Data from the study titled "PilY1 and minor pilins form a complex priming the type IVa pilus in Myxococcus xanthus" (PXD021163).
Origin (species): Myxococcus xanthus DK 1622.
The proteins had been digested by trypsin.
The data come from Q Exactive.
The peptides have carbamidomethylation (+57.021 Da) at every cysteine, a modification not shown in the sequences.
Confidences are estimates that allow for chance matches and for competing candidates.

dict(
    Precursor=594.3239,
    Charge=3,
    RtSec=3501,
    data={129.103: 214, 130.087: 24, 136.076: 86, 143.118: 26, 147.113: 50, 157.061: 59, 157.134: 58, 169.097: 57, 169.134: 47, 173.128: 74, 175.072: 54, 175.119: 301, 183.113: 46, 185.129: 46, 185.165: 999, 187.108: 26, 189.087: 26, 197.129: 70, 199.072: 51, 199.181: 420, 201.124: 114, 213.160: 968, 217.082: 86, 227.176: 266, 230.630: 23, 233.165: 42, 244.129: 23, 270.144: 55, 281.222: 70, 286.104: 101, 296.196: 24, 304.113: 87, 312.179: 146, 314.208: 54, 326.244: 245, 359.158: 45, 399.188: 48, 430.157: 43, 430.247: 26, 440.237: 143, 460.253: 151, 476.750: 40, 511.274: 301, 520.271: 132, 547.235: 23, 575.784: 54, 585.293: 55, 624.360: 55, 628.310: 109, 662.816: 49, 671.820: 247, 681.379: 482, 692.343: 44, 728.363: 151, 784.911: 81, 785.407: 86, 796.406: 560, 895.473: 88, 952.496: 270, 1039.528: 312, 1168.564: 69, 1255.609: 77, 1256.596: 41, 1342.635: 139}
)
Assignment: VLLLSSESGVDGLAQHR
How sure: high, 99%
Mods: none | Formula: C76H129N23O26 | Precursor error: +1.1 ppm | Order taken from the database: V1-L2
Marked peaks: 157.06 int SS-H2O, 157.13 int LA-CO, 173.13 int LS-CO, 175.07 int SS, 175.12 y1, 183.11 int LS-H2O, 185.13 int LA, 185.17 a2, 189.09 int SE-CO, 199.07 int SE-H2O, 199.18 int LL-CO, 201.12 int LS, 213.16 b2, 217.08 int SE, 227.18 int LL, 244.13 int SGV, 286.10 int SSE-H2O, 296.20 int LLS-H2O, 304.11 int SSE, 312.18 y2, 314.21 int LLS, 326.24 b3, 359.16 int SGVD, 440.24 y3, 476.75 y9++, 511.27 y4, 520.27 y10++, 575.78 y11-H2O++, 624.36 y5, 628.31 y12++, 662.82 y13-H2O++, 671.82 y13++, 681.38 y6, 728.36 y14++, 784.91 y15++, 785.41 y15++ 13C, 796.41 y7, 895.47 y8, 952.50 y9, 1039.53 y10, 1168.56 y11, 1255.61 y12, 1342.64 y13